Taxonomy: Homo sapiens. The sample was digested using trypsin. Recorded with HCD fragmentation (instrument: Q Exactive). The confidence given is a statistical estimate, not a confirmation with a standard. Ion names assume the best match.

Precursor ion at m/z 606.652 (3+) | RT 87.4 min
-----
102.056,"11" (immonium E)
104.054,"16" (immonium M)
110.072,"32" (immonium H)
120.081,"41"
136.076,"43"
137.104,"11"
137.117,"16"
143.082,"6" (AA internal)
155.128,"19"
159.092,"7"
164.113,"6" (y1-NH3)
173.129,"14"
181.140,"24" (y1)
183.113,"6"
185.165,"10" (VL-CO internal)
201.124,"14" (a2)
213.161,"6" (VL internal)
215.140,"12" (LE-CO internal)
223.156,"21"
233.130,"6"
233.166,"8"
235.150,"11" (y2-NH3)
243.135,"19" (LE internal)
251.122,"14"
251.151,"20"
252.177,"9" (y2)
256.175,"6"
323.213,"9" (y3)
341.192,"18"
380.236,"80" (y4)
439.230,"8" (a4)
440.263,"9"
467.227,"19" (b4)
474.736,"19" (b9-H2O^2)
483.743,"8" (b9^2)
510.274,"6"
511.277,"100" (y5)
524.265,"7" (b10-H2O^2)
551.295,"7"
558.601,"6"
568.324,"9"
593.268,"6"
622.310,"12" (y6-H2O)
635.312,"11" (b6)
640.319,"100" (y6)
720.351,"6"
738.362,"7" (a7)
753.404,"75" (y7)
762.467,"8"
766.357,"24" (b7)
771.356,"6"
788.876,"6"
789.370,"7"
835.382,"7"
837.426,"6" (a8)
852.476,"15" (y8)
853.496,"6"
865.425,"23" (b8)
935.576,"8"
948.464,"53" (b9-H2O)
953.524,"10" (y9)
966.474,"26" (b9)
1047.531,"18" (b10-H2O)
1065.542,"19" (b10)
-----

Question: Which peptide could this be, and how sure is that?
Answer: LDTHPAMVTVLEMGAAR(+6.02) (99%)

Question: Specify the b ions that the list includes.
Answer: b4, b6, b7, b8, b9 and b10.

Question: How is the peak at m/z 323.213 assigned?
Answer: The peak at m/z 323.213 comes from y3, that is, the last 3 residues (AAR), charge 1+.

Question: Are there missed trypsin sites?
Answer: No, none.